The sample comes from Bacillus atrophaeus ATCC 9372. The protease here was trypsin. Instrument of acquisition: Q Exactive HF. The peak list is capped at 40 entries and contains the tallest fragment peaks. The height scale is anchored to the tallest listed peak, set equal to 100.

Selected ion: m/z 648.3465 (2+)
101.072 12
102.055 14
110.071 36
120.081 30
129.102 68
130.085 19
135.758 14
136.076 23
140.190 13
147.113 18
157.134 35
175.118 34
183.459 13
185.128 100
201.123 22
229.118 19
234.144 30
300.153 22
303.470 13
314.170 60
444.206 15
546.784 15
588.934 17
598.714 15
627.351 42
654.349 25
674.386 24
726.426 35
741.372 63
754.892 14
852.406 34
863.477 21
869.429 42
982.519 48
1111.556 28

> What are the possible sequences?
LAELQSGYTVSK (confidence 0.99)

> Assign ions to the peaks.
147.11 = y1; 234.14 = y2; 654.35 = y6; 741.37 = y7; 869.43 = y8; 982.52 = y9; 1111.56 = y10; 185.13 = b2; 314.17 = b3; 129.10 = y1-H2O; 130.09 = y1-NH3; 852.41 = y8-NH3; 157.13 = a2; 201.12 = int(TV); 101.07 = imm Q; 102.06 = imm E; 136.08 = imm Y
Likely also present: DIAMHVAAVNPR (2+), giving 175.12 = y1; 229.12 = b2; 300.15 = b3; 627.35 = y6; 726.43 = y7; 863.48 = y8